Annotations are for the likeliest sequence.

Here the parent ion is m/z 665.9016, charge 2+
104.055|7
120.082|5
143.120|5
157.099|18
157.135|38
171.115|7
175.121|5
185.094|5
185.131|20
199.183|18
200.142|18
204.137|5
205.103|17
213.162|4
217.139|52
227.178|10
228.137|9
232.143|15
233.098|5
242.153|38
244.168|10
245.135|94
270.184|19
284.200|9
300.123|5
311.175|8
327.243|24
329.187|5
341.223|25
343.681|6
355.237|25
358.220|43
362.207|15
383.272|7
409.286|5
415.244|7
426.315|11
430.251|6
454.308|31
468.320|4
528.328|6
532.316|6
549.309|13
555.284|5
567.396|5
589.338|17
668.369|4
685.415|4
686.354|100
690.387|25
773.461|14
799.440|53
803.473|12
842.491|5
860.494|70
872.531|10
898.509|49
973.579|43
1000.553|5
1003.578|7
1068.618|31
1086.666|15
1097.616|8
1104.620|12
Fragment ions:
m/z 204.137: y2 +GK
m/z 362.207: y4 +GT
m/z 532.316: y6 +GI
m/z 589.338: y7 +G
m/z 690.387: y8 +T
m/z 803.473: y9 +L
m/z 860.494: y10 +G
m/z 973.579: y11 +I
m/z 1086.666: y12 +I
m/z 245.135: b2 +ML
m/z 358.220: b3 +I
m/z 528.328: b5 +IG
m/z 842.491: y10-H2O
m/z 217.139: a2
m/z 284.200: int(IIG)
m/z 104.055: Imm-M
Interpretation: MLIIGLTGGIGTGK
Probability: 99%
Mass error: +14.7 ppm
Explained intensity: 36%
Cleavages seen: 9 of 13
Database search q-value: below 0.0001
Observed mass: 1329.789 Da
Order taken from the database: M1-L2, G9-I10, G11-T12, G13-K14
Further peaks fit a co-eluting peptide: NLTMVGLDVTLR, charge 2, m/z 666.38; its peaks: y1 175.121, b2 228.137, b3 329.187, y7 773.461, y8 872.531, y9 1003.578, y10 1104.620

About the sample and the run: Sample conditions: material: bacterial cells; medium: meat simulation medium; time: exponential growth phase. Digestion enzyme: trypsin. Fragmentation by HCD; spectra measured on Q Exactive HF-X.